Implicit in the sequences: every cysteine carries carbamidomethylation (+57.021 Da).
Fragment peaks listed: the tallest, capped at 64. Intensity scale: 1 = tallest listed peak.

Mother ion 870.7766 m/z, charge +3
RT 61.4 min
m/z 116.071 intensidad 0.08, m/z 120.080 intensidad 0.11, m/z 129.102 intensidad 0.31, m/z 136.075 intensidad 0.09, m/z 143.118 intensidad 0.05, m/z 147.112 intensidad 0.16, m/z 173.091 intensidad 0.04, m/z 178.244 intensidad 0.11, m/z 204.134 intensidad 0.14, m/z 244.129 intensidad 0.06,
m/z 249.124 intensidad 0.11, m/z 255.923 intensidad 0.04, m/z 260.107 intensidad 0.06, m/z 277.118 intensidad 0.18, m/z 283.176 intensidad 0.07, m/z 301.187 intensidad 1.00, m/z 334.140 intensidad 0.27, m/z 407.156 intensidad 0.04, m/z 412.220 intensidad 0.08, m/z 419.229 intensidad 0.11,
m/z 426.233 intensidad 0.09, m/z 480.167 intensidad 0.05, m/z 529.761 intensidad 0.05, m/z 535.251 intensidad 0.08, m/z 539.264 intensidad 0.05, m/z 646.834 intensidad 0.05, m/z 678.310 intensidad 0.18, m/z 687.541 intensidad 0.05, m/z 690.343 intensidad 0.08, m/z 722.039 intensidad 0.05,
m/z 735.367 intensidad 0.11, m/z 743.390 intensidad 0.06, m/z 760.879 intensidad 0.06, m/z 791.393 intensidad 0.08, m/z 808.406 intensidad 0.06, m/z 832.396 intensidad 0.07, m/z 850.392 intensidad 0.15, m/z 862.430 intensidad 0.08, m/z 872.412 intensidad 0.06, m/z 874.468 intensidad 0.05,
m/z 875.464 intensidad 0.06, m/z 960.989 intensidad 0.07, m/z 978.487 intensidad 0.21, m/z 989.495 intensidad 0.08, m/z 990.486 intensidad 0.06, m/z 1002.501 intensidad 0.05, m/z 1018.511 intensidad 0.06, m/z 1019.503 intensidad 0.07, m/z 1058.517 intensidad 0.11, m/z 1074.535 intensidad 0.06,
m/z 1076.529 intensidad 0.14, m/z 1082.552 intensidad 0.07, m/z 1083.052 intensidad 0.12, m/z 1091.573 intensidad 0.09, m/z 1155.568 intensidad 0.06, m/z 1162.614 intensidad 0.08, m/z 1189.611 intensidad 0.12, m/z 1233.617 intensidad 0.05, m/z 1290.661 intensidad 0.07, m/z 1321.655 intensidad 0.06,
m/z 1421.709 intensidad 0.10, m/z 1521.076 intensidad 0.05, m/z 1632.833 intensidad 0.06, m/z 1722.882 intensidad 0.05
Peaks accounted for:
147.11: y1
204.13: y2
301.19: y3
735.37: y7
850.39: y8
978.49: y9
1091.57: y10
1162.61: y11
1290.66: y12
1421.71: y13
960.99: y18²⁺
1018.51: y19²⁺
1082.55: y20²⁺
277.12: b2
334.14: b3
690.34: b6
874.47: b8
989.50: b9
1076.53: b10
1189.61: b11
1632.83: b15
1002.50: b19²⁺
1155.57: b21²⁺
129.10: y1-H2O
283.18: y3-H2O
426.23: y4-H2O
1058.52: b10-H2O
529.76: b10-H2O²⁺
808.41: b15-NH3²⁺
249.12: a2
244.13: int(KD)
260.11: int(MQ)
407.16: int(DAGY)
120.08: imm. F
136.08: imm. Y
875.46: b8 isotope
1083.05: y20²⁺ isotope
Plausible peptides:
1. FEGIKDALDSIMQAIKDAGYE(+14.02)PGK (good)
Modified residues: methylation on E21
Molecular formula: C116H184N28O38S
Precursor error: +1.3 ppm
Share of listed intensity explained: 72%
Bonds covered: 19 of 23
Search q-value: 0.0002
Source protein: Enolase (eno, A0A2A6EF08)
Taxon: Prevotella intermedia
Precursor neutral mass: 2609.308 Da
Residues whose order the peaks leave open: F1-E2, A7-L8, A18-G19, Y20-E21

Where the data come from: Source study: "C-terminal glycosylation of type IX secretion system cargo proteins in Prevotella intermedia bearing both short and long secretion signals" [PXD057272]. Sample species: Prevotella intermedia ATCC 25611 = DSM 20706. The study characterises C-terminal glycosylation and signal cleavage of type IX secretion system cargo proteins in Prevotella intermedia, which carry short or long C-terminal signal domains. Membrane and outer membrane vesicle fractions were partially deglycosylated, separated by SDS-PAGE into gel segments and analysed by LC-MS/MS; culture fluid proteins below 10 kDa were analysed to locate cleavage sites. Anaerobic culture 24 h; membrane, vesicle and culture fluid fractions; partial TFMS deglycosylation; SDS-PAGE into 12 gel segments, in-gel trypsin digestion; nanoLC-MS/MS on Orbitrap Fusion Lumos with FAIMS (-25/-45 V), HCD and targeted CID. The sample: strain: ATCC 25611; medium: brain-heart infusion and tryptic soy broth with hemin, vitamin K and cysteine; time: 24 h growth. The digest was prepared with trypsin. Instrument: Orbitrap Fusion Lumos.